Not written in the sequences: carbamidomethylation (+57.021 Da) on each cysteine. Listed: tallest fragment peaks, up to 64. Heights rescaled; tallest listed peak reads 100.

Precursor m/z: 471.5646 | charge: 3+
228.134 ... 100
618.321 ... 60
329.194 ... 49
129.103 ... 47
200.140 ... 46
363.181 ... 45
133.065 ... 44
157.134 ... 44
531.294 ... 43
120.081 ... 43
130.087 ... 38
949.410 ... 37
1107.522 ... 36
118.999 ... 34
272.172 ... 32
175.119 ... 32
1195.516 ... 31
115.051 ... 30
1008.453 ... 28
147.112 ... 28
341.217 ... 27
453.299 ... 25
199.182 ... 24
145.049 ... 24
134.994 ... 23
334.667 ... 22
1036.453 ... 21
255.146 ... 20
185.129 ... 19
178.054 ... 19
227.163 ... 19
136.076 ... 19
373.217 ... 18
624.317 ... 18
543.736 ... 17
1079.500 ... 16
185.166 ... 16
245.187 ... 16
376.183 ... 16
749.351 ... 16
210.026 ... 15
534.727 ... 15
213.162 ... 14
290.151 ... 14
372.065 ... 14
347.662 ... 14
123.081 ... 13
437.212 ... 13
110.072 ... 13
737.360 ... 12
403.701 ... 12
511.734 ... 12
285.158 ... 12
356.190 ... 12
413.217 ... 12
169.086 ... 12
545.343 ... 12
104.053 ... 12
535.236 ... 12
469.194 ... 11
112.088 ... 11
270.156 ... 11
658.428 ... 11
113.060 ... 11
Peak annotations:
| m/z | ion |
|---|---|
| 175.119 | y_1 |
| 290.151 | y_2 |
| 437.212 | y_3 |
| 228.134 | b_2 |
| 356.190 | b_3 |
| 618.321 | b_5 |
| 200.140 | a_2 |
| 112.088 | Imm-R-NH3 |
| 120.081 | Imm-F |
| 136.076 | Imm-Y |
Proposed peptides:
  NIQYVETQFDR	99%
PTMs: none
Precursor error: -0.9 ppm
Intensity explained: 23%
Backbone bonds with an ion: 6 of 10
Precursor neutral mass: 1411.672 Da
Residues the ladder does not order: N1-I2, Y4-V5, E6-Q8

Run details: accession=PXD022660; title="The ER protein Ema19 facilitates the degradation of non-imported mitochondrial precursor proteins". The study's record names Chlamydomonas reinhardtii and Saccharomyces cerevisiae. Experimental condition: material: cell lysate; medium: full medium with 2% glucose; extract: GFP-Trap co-immunoprecipitation, on-bead tryptic digest. Digestion protease: trypsin. Measured on Q Exactive HF. Charge deconvolution was applied to those fragments whose charge was readable.